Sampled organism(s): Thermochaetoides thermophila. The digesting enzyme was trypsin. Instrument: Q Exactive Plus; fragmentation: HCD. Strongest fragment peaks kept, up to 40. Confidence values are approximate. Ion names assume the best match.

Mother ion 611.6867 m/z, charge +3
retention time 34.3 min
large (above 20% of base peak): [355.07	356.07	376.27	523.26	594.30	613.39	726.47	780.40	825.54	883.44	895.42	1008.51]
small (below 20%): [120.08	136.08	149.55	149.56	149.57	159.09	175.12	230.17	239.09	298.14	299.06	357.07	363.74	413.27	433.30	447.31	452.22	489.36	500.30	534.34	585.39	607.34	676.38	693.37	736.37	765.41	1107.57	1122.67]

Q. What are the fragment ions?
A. y1 (175.12), y3 (452.22), y4 (523.26), y5 (594.30), y6 (693.37), y7 (780.40), y8 (895.42), y9 (1008.51), y10 (1107.57), b3 (500.30), b4 (613.39), b5 (726.47), b6 (825.54), b9-H2O (1122.67), a4 (585.39), immonium Y (136.08), cleaved tag (230.17)

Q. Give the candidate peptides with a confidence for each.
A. {"[TMT6plex]-NVGLLVLDSVAANYR": 0.99}

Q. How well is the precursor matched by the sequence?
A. m/z calculated: 611.6859. Resulting error: +1.3 ppm.

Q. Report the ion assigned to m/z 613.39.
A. mz=613.39; ion=b4; description=the first 4 residues (NVGL), charge 1+

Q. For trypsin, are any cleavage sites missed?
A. No missed sites.

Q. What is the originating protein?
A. DNA repair protein (Rad57)-like protein (CTHT_0005510, G0RY57, Chaetomium thermophilum), residues 244 to 258.